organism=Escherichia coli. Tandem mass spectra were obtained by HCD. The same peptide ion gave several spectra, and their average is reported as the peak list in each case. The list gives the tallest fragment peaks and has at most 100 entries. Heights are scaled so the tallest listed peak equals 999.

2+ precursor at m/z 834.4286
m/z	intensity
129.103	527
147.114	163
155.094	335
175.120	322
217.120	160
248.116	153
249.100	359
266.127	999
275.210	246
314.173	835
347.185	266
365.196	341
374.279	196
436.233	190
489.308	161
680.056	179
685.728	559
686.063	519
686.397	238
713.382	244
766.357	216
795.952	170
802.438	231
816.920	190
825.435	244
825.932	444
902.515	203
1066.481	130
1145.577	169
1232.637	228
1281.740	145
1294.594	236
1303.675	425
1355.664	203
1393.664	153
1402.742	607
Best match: HQVASGADWNIDVKK, probability 99%
Modified residues: none | Chemical formula: C73H114N22O23 | Explained intensity: 59%
Matched peaks: 129.103 y1-H2O; 147.114 y1; 248.116 b2-H2O; 249.100 b2-NH3; 266.127 b2; 275.210 y2; 347.185 b3-H2O; 365.196 b3; 374.279 y3; 436.233 b4; 489.308 y4; 766.357 b8; 825.435 precursor-H2O++; 825.932 precursor-H2O++ isotope; 902.515 y7; 1066.481 b10; 1232.637 y11; 1294.594 b12; 1303.675 y12; 1393.664 b13; 1402.742 y13